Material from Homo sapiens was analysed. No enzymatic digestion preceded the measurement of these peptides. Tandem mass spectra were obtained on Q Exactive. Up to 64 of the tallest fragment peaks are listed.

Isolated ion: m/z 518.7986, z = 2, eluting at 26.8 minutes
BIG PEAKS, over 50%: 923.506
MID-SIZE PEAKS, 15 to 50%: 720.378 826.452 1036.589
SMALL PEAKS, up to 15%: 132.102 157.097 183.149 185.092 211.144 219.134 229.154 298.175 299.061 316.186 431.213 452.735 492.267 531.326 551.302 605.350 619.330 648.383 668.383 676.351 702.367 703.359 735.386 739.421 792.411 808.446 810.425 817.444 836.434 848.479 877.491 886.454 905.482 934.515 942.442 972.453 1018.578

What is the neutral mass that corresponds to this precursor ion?
Computed: 1035.583 Da. Method: (m/z − 1.00728) × 2.

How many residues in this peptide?
Number of residues: 10.

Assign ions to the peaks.
y1 +L at 132.102; y5 at 531.326; y6 +H at 668.383; y7 +A at 739.421; y8 +S at 826.452; y9 +P at 923.506; b2 +LP at 211.144; b3 +S at 298.175; b8 at 848.479; y8-H2O at 808.446; a2 at 183.149; precursor at 1036.589; int. PS-CO at 157.097; int. PS at 185.092

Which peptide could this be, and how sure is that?
LPSAHRVSGL
Est. probability: 99%
Other contenders: -
Apparently also in the isolation window: TPRHLDPSL [z=2] - y2 at 219.134; y3 at 316.186; y4 at 431.213; b4 at 492.267; b5 at 605.350; b6 at 720.378; y8 at 934.515